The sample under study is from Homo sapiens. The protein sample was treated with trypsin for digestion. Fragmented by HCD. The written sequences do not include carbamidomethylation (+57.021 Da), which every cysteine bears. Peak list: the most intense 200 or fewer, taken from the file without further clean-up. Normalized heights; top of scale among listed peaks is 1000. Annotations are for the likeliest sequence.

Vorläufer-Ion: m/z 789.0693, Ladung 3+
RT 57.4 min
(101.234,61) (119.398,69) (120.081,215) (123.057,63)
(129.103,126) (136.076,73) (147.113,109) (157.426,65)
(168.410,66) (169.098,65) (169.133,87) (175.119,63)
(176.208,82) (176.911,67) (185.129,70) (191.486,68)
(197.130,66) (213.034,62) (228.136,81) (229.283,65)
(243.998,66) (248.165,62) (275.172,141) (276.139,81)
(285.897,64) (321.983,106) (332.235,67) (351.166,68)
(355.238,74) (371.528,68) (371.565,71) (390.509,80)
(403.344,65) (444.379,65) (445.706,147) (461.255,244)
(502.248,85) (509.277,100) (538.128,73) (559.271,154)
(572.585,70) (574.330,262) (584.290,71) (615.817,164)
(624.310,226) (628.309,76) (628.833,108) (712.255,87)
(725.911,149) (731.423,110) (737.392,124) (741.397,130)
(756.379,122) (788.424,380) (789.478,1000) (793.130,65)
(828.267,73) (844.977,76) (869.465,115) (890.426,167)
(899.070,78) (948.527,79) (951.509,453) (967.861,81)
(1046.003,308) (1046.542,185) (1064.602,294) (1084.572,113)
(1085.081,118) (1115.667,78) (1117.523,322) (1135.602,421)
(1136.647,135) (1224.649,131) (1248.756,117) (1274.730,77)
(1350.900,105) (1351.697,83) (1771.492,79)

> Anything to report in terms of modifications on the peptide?
Yep: oxidation on M1.

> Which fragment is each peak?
[(1135.602, "y10"), (1117.523, "b9"), (1046.003, "b18^2+"), (624.310, "y5"), (1046.542, "y9-18"), (615.817, "b10^2+"), (559.271, "b9^2+"), (445.706, "b7^2+"), (275.172, "y2"), (129.103, "y1-18"), (737.392, "y6"), (756.379, "b13-18^2+"), (147.113, "y1"), (509.277, "y4"), (502.248, "b8^2+"), (276.139, "b2"), (136.076, "immonium Y")]

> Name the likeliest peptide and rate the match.
M[Oxidation]KELEENLNIAIDVIDAYQK 99%